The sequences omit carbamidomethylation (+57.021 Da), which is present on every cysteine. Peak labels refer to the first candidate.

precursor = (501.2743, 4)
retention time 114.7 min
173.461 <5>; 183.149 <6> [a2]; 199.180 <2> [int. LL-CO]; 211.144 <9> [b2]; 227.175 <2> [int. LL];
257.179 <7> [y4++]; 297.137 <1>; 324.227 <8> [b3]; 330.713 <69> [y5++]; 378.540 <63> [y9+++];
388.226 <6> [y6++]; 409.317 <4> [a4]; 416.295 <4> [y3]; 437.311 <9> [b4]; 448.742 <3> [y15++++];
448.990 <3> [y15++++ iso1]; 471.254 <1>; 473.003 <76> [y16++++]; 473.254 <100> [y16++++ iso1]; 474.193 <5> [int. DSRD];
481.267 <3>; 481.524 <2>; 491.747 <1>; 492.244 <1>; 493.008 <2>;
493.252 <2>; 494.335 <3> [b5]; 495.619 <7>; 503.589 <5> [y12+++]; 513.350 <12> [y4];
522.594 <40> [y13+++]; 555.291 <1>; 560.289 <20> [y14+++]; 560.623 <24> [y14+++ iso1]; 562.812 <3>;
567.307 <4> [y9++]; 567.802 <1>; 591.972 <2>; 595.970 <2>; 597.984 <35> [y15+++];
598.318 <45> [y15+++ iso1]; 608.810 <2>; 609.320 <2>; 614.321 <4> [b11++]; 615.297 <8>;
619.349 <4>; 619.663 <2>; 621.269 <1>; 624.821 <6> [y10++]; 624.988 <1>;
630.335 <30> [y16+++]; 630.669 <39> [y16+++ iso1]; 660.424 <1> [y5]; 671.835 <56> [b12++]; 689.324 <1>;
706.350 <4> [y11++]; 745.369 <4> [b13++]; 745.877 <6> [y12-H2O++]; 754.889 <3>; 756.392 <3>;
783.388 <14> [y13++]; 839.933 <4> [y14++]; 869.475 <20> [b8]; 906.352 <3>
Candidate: LPLLGPYDSRDDFPLRK - 0.99
Theoretical neutral mass: 2001.0684 Da
Share of listed intensity explained: 92%
Bond coverage: 12 of 16
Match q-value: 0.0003
Source protein: Histone deacetylase 5 (Hdac5, Q9Z2V6)
Protein's organism: Mus musculus
Precursor neutral mass: 2001.068 Da
Residues the ladder does not order: S9-D11, L15-K17

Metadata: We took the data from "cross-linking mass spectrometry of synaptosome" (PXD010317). Sample organism: Mus musculus. Conditions of this sample: run type: fraction series; strain: C57BL/6; material: hippocampus; extract: synaptosome fraction; treatment: DSSO cross-linking; fraction: SCX fraction 18. The digestion used trypsin. Fragmentation: CID; instrument: LTQ Orbitrap Elite.